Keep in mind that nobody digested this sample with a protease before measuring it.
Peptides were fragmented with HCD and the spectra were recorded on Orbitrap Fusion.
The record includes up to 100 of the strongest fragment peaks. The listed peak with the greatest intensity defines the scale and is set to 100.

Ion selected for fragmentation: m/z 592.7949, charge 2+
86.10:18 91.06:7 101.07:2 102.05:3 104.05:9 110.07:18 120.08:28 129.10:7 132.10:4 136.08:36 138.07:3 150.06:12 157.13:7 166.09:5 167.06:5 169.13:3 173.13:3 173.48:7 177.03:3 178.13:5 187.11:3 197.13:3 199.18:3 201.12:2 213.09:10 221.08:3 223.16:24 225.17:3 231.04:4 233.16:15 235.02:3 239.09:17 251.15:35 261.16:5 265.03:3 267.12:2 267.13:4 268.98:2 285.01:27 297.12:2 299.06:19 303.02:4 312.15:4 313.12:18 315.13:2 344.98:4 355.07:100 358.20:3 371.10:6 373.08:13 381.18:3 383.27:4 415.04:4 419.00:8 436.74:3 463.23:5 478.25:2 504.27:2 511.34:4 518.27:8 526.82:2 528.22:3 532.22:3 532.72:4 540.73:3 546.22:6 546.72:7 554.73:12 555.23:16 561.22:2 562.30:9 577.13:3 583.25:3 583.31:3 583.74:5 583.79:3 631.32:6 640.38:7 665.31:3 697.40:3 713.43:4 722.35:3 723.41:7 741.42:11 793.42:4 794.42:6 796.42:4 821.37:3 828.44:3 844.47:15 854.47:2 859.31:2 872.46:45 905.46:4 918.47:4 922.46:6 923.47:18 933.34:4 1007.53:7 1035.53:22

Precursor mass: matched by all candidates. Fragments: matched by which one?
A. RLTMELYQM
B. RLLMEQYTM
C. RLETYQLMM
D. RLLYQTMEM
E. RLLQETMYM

Candidate E. b and y ions matched in the spectrum: 4 for A, 4 for B, 3 for C, 4 for D and 10 for E.

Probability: 99%
Peak identities: 150.06 y1; 313.12 y2; 383.27 b3; 511.34 b4; 640.38 b5; 741.42 b6; 872.46 b7; 436.74 b7^2+; 1035.53 b8; 518.27 b8^2+; 723.41 b6-18; 713.43 a6; 844.47 a7; 1007.53 a8; 583.79 precursor-18^2+; 86.10 immonium L/I; 101.07 immonium Q; 102.05 immonium E; 104.05 immonium M; 136.08 immonium Y